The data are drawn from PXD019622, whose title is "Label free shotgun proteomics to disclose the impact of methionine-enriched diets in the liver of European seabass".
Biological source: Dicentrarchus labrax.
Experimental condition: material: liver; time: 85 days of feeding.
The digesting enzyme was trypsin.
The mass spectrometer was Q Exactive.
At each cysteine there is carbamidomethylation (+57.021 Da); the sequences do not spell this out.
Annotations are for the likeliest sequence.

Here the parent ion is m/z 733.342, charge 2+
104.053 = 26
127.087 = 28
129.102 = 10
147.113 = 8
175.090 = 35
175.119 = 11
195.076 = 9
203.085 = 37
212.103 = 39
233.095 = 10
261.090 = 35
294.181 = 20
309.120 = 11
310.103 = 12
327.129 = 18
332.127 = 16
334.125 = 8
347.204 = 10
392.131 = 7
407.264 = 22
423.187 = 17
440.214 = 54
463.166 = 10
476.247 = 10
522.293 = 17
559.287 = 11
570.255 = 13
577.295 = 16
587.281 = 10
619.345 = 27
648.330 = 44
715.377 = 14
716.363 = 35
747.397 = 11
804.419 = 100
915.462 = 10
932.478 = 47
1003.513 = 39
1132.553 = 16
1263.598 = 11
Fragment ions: 104.053 -> immonium M, 175.090 -> a2+, 175.119 -> y1+, 203.085 -> b2+, 233.095 -> internal-ME-CO, 261.090 -> internal-ME, 332.127 -> internal-MEA, 334.125 -> b3+, 347.204 -> y3+, 392.131 -> internal-MME, 463.166 -> b4+, 476.247 -> y4+, 559.287 -> y5-H2O+, 577.295 -> y5+, 648.330 -> y6+, 747.397 -> y7+, 804.419 -> y8+, 915.462 -> y9-NH3+, 932.478 -> y9+, 1003.513 -> y10+, 1132.553 -> y11+, 1263.598 -> y12+
Suggested sequence: AMMEAQGVATETAR
Estimated confidence: 99%
Modified residues: none
Elemental formula: C58H100N18O22S2
Explained intensity: 59%
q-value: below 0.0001
Precursor neutral mass: 1464.669 Da